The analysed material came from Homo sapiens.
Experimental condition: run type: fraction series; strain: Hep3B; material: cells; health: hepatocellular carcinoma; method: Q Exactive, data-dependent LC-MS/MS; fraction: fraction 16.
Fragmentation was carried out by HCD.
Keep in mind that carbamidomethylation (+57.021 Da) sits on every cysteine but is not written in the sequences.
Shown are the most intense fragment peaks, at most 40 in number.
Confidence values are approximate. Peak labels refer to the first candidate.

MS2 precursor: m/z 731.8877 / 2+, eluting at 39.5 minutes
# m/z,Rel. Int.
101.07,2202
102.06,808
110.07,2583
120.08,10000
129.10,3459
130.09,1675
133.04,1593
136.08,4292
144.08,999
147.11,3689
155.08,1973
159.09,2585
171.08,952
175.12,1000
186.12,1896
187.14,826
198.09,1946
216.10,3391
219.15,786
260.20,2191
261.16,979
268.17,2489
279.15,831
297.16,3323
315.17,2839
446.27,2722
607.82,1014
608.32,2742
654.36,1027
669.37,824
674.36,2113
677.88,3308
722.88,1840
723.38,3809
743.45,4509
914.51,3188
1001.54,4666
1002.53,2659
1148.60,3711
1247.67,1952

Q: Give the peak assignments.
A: 147.11: y1, 260.20: y2, 446.27: y3, 743.45: y6, 914.51: y8, 1001.54: y9, 1148.60: y10, 1247.67: y11, 216.10: b2, 315.17: b3, 129.10: y1-18, 130.09: y1-17, 198.09: b2-18, 297.16: b3-18, 101.07: a1, 722.88: precursor-18(2+), 723.38: precursor-17(2+), 120.08: imm F, 159.09: imm W

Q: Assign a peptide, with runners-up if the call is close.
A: QSVFSGNPSIWLK (0.99)

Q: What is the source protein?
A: Transmembrane protein 214 (TMEM214, Q6NUQ4), residues 131 to 143.

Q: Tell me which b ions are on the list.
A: b2 and b3.

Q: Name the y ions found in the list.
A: y1, y2, y3, y6, y8, y9, y10 and y11.

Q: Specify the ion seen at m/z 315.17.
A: The ion b3 accounts for m/z 315.17: the first 3 residues (QSV), charge 1+.